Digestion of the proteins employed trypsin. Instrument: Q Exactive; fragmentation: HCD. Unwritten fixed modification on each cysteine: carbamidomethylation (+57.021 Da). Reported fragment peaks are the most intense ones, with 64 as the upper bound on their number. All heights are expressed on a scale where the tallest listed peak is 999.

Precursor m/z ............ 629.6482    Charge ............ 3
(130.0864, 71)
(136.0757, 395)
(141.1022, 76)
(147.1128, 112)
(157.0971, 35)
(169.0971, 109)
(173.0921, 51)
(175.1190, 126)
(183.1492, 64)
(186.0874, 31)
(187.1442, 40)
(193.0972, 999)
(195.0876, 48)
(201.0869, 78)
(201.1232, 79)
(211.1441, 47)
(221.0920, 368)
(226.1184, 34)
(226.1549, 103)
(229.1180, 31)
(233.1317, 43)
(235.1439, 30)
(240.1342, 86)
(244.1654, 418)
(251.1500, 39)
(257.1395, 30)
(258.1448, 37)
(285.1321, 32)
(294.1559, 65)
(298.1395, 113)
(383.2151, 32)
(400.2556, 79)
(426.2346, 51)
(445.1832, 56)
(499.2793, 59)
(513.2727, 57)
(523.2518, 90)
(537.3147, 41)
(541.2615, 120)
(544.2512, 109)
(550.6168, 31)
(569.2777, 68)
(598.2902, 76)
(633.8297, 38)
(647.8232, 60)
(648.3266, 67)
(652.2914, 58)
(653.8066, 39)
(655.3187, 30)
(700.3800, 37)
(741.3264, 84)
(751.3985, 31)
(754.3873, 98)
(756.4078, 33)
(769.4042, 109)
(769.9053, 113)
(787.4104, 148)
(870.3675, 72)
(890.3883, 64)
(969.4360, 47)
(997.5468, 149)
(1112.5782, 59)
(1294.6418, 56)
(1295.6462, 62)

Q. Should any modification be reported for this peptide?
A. No modification to report.

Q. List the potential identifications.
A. GYEPAEKDPISYHGVPK
Chance of being right: 99%

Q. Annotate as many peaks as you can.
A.
- y1 +K, 147.1128
- y2 +P, 244.1654
- y4 +GV, 400.2556
- y5 +H, 537.3147
- y6 +Y, 700.3800
- y7 +S, 787.4104
- y9 +PI, 997.5468
- y9++, 499.2793
- y10 +D, 1112.5782
- y14++, 769.4042
- y14+++, 513.2727
- b2 +GY, 221.0920
- b8, 890.3883
- y1-NH3, 130.0864
- y2-H2O, 226.1549
- b9-H2O, 969.4360
- a2, 193.0972
- int(PA-CO), 141.1022
- int(GV), 157.0971
- int(PA), 169.0971
- int(AE-CO), 173.0921
- int(PI-CO), 183.1492
- int(HG), 195.0876
- int(AE), 201.0869
- int(IS), 201.1232
- int(PI), 211.1441
- int(EK-H2O), 240.1342
- int(EK), 258.1448
- int(HGV), 294.1559
- int(EPA), 298.1395
- int(PAEK), 426.2346
- int(SYHG), 445.1832
- int(PAEKD), 541.2615
- int(PISYHG), 655.3187
- immonium Y, 136.0757
- y14++ 13C, 769.9053